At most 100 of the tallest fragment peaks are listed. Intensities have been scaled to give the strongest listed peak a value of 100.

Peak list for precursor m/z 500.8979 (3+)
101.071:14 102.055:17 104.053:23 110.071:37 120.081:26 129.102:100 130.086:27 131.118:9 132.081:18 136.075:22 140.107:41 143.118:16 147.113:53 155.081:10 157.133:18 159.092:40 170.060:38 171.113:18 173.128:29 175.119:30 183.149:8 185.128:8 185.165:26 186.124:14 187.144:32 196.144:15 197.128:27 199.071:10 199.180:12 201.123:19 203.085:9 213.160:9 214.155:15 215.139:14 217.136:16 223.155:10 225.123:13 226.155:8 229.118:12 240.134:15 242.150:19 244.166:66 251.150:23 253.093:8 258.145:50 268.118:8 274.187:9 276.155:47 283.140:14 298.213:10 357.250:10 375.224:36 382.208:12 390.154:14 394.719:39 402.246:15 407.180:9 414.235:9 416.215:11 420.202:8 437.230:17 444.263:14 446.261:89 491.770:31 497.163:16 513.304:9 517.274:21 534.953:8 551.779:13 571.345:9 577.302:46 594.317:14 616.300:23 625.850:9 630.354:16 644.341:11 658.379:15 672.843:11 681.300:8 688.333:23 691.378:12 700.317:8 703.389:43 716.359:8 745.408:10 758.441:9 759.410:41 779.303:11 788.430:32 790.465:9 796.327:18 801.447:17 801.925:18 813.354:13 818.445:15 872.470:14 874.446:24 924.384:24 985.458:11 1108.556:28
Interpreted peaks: Imm-Q (101.071) | Imm-E (102.055) | Imm-M (104.053) | Imm-H (110.071) | y1-18 (129.102) | y1-17 (130.086) | y1 (147.113) | Imm-W (159.092) | y2-18 (258.145) | b4-17^2 (268.118) | y2 (276.155) | y3 (375.224) | b6-17^2 (390.154) | b3 (437.230) | y4 (446.261) | HN[+0.9840]ED internal (497.163) | y5 (577.302) | b5 (681.300) | y6-17 (688.333) | b6-17 (779.303) | b6 (796.327) | b7 (924.384)
First choice: WLHN[+0.9840]EDQMAVEK (strong)
Formula: C65H97N17O22S
Precursor error: +0.3 ppm
Matched intensity: 35%
From protein: Transaldolase (TALDO1, P37837)
Location: 296-307
Organism: Homo sapiens
Precursor neutral mass: 1499.672 Da
Order taken from the database: W1-H3, N4-E5

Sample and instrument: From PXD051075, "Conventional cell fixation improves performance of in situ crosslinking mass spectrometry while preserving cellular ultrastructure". The study's record names Escherichia coli and Homo sapiens. Recorded for this sample: strain: A549; material: cells; treatment: no fixation; dose: 1 mM labeling reagent; time: 30 min labeling; medium: Ham's F-12K with 10% FBS. The sample was digested using trypsin. Precursors were fragmented using HCD; instrument: Orbitrap Eclipse.